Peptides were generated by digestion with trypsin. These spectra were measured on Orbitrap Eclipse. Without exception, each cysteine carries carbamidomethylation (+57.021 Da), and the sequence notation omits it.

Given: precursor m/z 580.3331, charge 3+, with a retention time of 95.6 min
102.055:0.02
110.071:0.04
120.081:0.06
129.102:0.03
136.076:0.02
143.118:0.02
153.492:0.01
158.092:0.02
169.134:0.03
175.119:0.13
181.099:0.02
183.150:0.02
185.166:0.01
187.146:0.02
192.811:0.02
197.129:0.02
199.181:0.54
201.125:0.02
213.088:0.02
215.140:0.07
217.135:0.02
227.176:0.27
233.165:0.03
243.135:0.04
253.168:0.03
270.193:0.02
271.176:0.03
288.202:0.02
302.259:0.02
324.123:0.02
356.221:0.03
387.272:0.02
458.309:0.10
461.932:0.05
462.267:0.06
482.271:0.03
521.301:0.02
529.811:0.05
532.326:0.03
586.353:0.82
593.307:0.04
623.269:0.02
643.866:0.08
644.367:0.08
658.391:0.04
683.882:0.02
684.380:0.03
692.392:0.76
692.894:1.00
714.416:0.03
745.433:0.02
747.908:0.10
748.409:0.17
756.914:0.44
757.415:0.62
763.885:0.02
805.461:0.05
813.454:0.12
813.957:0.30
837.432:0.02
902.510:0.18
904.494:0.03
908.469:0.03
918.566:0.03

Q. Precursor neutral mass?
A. It comes to 1737.977 Da, via (m/z − 1.00728) × 3.

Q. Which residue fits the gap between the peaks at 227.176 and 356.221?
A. A difference of 129.045 is observed; it matches glutamate (E), residue mass 129.043.

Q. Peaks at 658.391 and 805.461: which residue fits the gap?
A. The peaks are 147.070 apart, matching phenylalanine (F) with residue mass 147.068.

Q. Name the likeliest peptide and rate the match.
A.
* LLEPDLRPFAEAVLR, probability 0.99

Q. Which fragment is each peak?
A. 175.119: y1 | 288.202: y2 | 387.272: y3 | 458.309: y4 | 658.391: y6 | 805.461: y7 | 902.510: y8 | 529.811: y9++ | 586.353: y10++ | 643.866: y11++ | 692.392: y12++ | 461.932: y12+++ | 756.914: y13++ | 813.454: y14++ | 227.176: b2 | 356.221: b3 | 158.092: y1-NH3 | 270.193: y2-H2O | 271.176: y2-NH3 | 521.301: y9-NH3++ | 683.882: y12-NH3++ | 747.908: y13-H2O++ | 199.181: a2 | 213.088: internal PD | 215.140: internal LE-CO | 243.135: internal LE | 482.271: internal PDLR | 102.055: imm. E | 120.081: imm. F | 462.267: y12+++ isotope | 644.367: y11++ isotope | 684.380: y12-NH3++ isotope | 692.894: y12++ isotope | 748.409: y13-H2O++ isotope | 757.415: y13++ isotope